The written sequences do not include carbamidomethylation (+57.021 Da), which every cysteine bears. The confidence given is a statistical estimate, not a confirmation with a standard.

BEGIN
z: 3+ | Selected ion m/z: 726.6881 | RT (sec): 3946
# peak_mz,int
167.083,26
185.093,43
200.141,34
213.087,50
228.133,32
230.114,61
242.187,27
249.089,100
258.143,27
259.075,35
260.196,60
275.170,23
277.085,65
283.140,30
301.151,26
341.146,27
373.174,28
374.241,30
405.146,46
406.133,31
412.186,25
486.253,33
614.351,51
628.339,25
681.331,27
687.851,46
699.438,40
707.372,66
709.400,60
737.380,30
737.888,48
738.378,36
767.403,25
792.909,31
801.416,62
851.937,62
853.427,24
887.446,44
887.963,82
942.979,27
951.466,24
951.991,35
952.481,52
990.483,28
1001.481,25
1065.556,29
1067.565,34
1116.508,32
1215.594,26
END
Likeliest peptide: M[Oxidation]EQATQVVERPADGFENIK
Assignment confidence: 0.99
Lower-ranked matches: none
Modifications: oxidation on M1 | Explained intensity: 50% | Backbone bonds with an ion: 10 of 18 | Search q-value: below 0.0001 | From protein: Prolyl 4-hydroxylase alpha subunit Fe(2+) 2OG dioxygenase domain-containing protein (Rmet_2547, Q1LKA2) | Protein positions: 1-19 | Protein's organism: Cupriavidus metallidurans | Measured neutral mass: 2177.042 Da
Labelled peaks:
  213.09 b2-CH4SO
  242.19 y2-H2O
  249.09 a2
  259.08 b2-H2O
  260.20 y2
  277.09 b2
  283.14 internal-QAT-H2O
  301.15 internal-QAT
  341.15 b3-CH4SO
  374.24 y3
  405.15 b3
  486.25 y4-NH3
  687.85 y12 2+
  707.37 y6
  737.38 y13 2+
  737.89 y13 2+ iso1
  792.91 y14-NH3 2+
  801.42 y14 2+
  851.94 y15 2+
  887.45 y16 2+
  942.98 y17-NH3 2+
  990.48 y9

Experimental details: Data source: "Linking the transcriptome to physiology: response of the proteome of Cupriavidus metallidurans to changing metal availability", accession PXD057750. This one is from Cupriavidus metallidurans CH34. Conditions of this sample: medium: Tris-buffered mineral salt medium with sodium gluconate. Protease used: trypsin. Run on Orbitrap Exploris 480, fragmented with HCD.